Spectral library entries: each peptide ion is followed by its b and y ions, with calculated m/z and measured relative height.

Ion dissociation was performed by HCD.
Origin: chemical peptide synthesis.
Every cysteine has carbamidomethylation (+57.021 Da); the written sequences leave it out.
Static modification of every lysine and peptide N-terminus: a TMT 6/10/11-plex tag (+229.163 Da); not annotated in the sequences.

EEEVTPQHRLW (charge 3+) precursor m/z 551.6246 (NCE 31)
(205.097 20) "y1"
(306.174 40) "y4++"
(359.213 10) "b1"
(370.204 10) "y5++"
(418.730 440) "y6++"
(469.254 40) "y7++"
(474.282 70) "y3"
(488.255 50) "b2"
(590.296 140) "b8++"
(611.341 360) "y4"
(617.298 360) "b3"
(668.346 30) "b9++"
(716.366 280) "b4"
(724.888 20) "b10++"
(739.400 210) "y5"
(817.414 440) "b5"
(836.453 1000) "y6"
(937.500 40) "y7"
(1042.525 20) "b7"

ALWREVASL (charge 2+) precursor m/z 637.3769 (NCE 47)
(132.102 190) "y1"
(219.134 260) "y2"
(290.171 10) "y3"
(301.207 610) "b1"
(378.740 270) "b4++"
(414.291 1000) "b2"
(443.261 160) "b5++"
(492.795 50) "b6++"
(528.314 30) "b7++"
(571.830 30) "b8++"
(600.371 320) "b3"
(674.383 30) "y6"
(756.472 10) "b4"
(860.462 80) "y7"
(973.547 30) "y8"

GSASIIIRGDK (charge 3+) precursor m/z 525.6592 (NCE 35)
(246.155 10) "y2++"
(287.192 100) "b1"
(352.716 100) "y4++"
(374.224 70) "b2"
(376.276 850) "y1"
(409.258 90) "y5++"
(445.261 110) "b3"
(491.303 120) "y2"
(514.327 500) "b8++"
(522.342 80) "y7++"
(532.293 540) "b4"
(542.837 60) "b9++"
(548.324 1000) "y3"
(565.858 70) "y8++"
(600.351 630) "b10++"
(601.377 110) "y9++"
(644.893 90) "y10++"
(645.377 820) "b5"
(704.425 20) "y4"
(758.461 400) "b6"
(871.545 60) "b7"

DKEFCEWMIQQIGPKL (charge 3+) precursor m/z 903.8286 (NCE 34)
(132.102 50) "y1"
(345.197 300) "b1"
(416.252 60) "b3++"
(489.360 60) "y2"
(569.802 140) "b5++"
(586.413 340) "y3"
(634.323 950) "b6++"
(643.434 1000) "y4"
(727.363 990) "b7++"
(756.518 340) "y5"
(792.883 760) "b8++"
(831.498 50) "b3"
(849.425 260) "b9++"
(884.577 150) "y6"
(913.455 210) "b10++"
(977.484 120) "b11++"
(1012.635 150) "y7"
(1125.719 50) "y8"
(1138.597 40) "b5"
(1256.760 30) "y9"
(1267.639 130) "b6"
(1453.719 70) "b7"
(1584.759 60) "b8"

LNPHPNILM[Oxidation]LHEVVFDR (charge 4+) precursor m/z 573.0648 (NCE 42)
(175.119 390) "y1"
(290.146 40) "y2"
(343.254 240) "b1"
(346.208 70) "b4++"
(437.214 110) "y3"
(451.230 80) "y7++"
(451.756 290) "b6++"
(457.297 1000) "b2"
(508.298 190) "b7++"
(509.289 60) "b11+++"
(536.283 180) "y4"
(554.350 160) "b3"
(564.840 130) "b8++"
(635.351 190) "y5"
(638.358 80) "b9++"
(691.409 270) "b4"
(764.394 260) "y6"
(901.453 150) "y7"
(1014.537 80) "y8"

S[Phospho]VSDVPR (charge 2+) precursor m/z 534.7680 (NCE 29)
(175.119 110) "y1"
(272.172 250) "y2"
(371.240 1000) "y3"
(397.169 100) "b1"
(496.237 20) "b2"
(573.299 60) "y5"
(583.269 10) "b3"
(672.367 80) "y6"
(698.296 390) "b4"
(797.364 160) "b5"
(894.417 10) "b6"

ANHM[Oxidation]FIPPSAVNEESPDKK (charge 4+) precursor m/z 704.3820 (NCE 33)
(276.658 230) "b3++"
(350.176 1000) "b4++"
(367.270 100) "y2++"
(376.276 40) "y1"
(415.250 50) "b2"
(423.710 870) "b5++"
(473.310 70) "y4++"
(480.252 200) "b6++"
(516.826 70) "y5++"
(528.779 10) "b7++"
(552.309 150) "b3"
(581.348 70) "y6++"
(586.993 110) "y12+++"
(619.344 860) "y13+++"
(645.869 40) "y7++"
(699.345 60) "b4"
(702.890 130) "y8++"
(733.534 90) "y2"
(752.425 60) "y9++"
(787.943 50) "y10++"
(831.459 100) "y11++"
(846.413 90) "b5"
(879.986 250) "y12++"
(928.512 820) "y13++"
(945.613 40) "y4"
(959.497 130) "b6"
(1032.645 30) "y5"
(1161.688 10) "y6"
(1404.773 20) "y8"

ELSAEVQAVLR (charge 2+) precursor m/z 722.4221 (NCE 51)
(175.119 920) "y1"
(288.203 140) "y2"
(359.213 950) "b1"
(387.271 50) "y3"
(458.309 60) "y4"
(472.297 320) "b2"
(559.329 510) "b3"
(586.367 20) "y5"
(630.366 490) "b4"
(685.436 70) "y6"
(759.409 1000) "b5"
(814.478 10) "y7"
(858.477 150) "b6"
(885.515 20) "y8"
(972.547 20) "y9"
(986.536 50) "b7"
(1085.631 20) "y10"

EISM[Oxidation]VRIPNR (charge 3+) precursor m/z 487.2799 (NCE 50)
(175.119 810) "y1"
(193.611 30) "y3++"
(289.162 70) "y2"
(328.204 20) "y5++"
(359.213 1000) "b1"
(377.738 60) "y6++"
(386.215 660) "y3"
(472.297 430) "b2"
(481.271 40) "b6++"
(499.299 270) "y4"
(559.329 520) "b3"
(706.364 30) "b4"

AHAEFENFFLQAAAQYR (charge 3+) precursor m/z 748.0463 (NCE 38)
(175.119 120) "y1"
(219.637 60) "b2++"
(255.155 90) "b3++"
(301.207 60) "b1"
(319.677 430) "b4++"
(338.182 80) "y2"
(393.211 300) "b5++"
(438.266 220) "b2"
(457.732 480) "b6++"
(466.241 70) "y3"
(509.303 150) "b3"
(514.754 1000) "b7++"
(537.278 150) "y4"
(588.288 450) "b8++"
(608.315 240) "y5"
(638.346 320) "b4"
(661.822 20) "b9++"
(679.352 330) "y6"
(785.414 80) "b5"
(807.411 320) "y7"
(914.457 90) "b6"
(920.495 250) "y8"
(1028.500 110) "b7"
(1067.563 140) "y9"
(1175.568 40) "b8"
(1214.632 30) "y10"
(1322.637 20) "b9"
(1328.675 10) "y11"

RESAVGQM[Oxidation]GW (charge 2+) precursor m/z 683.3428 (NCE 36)
(205.097 290) "y1"
(262.119 320) "y2"
(386.271 90) "b1"
(386.729 90) "b5++"
(409.154 100) "y3"
(415.240 170) "b6++"
(479.269 1000) "b7++"
(515.314 60) "b2"
(552.787 260) "b8++"
(581.298 90) "b9++"
(602.346 40) "b3"
(673.383 220) "b4"
(772.451 280) "b5"
(829.473 400) "b6"
(957.531 620) "b7"
(1104.567 50) "b8"
(1161.588 50) "b9"

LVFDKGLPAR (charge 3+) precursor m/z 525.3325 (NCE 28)
(175.119 330) "y1"
(343.209 40) "y3"
(343.254 100) "b1"
(435.790 1000) "y6++"
(442.323 40) "b2"
(493.303 30) "y7++"
(513.314 20) "y5"
(531.342 40) "b5++"
(559.852 100) "b6++"
(566.837 80) "y8++"
(616.394 390) "b7++"
(664.921 10) "b8++"
(700.439 240) "b9++"
(704.418 180) "b4"

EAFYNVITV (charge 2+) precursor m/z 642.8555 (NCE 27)
(118.086 30) "y1"
(219.134 690) "y2"
(332.218 70) "y3"
(430.250 30) "b2"
(577.318 220) "b3"
(740.382 160) "b4"
(854.425 930) "b5"
(926.498 20) "y8"
(953.493 1000) "b6"
(1066.577 440) "b7"